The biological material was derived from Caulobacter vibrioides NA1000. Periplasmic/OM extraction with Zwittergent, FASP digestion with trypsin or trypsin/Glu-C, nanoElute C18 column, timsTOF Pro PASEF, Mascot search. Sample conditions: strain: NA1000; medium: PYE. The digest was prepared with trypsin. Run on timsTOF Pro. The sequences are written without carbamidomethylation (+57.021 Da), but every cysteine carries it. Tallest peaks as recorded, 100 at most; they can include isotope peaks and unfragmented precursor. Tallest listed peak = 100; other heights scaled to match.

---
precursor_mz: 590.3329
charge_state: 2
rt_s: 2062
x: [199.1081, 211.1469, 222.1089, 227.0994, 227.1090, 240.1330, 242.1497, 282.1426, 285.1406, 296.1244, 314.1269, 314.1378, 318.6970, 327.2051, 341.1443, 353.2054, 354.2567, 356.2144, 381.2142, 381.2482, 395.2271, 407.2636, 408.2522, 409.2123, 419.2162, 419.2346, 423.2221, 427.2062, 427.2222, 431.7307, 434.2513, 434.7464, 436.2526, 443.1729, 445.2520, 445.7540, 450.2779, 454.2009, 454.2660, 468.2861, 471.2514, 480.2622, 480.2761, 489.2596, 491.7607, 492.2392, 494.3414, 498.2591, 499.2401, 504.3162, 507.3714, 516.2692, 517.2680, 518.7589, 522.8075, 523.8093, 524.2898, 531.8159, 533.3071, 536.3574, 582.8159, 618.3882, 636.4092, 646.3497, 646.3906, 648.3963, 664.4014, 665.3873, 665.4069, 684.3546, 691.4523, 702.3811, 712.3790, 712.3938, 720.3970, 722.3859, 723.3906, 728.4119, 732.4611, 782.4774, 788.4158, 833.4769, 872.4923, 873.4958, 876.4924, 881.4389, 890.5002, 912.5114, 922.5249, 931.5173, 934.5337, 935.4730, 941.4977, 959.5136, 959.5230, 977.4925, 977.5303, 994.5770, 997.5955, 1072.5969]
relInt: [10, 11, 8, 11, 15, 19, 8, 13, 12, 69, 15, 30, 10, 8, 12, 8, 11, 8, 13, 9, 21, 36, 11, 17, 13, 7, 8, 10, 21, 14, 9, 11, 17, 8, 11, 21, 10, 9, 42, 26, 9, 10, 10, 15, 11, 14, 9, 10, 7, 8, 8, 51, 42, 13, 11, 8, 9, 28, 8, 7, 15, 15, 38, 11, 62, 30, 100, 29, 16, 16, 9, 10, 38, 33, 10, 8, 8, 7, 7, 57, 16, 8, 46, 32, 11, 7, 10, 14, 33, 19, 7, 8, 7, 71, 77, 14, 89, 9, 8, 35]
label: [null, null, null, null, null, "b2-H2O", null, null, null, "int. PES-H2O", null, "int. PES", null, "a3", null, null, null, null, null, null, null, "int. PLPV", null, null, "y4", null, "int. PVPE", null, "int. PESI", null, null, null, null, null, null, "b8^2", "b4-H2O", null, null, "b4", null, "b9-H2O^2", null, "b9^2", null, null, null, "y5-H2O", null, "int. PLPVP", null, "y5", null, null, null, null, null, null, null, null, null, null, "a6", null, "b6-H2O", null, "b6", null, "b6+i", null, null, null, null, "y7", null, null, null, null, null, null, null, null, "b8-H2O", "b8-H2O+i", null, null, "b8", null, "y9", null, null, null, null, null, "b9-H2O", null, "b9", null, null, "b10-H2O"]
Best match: EKPLPVPESIA - 99%
Modified residues: none
Molecular formula: C54H90N12O17
Precursor error: -2.9 ppm
Bond coverage: 6 of 10
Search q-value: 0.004
Protein: Cytochrome b (CCNA_00506, A0A0H3C607)
Residues: 407-417
Species: Caulobacter vibrioides
Precursor neutral mass: 1178.651 Da
Stretches of unproven order: E1-K2, P3-L4, P5-V6, I10-A11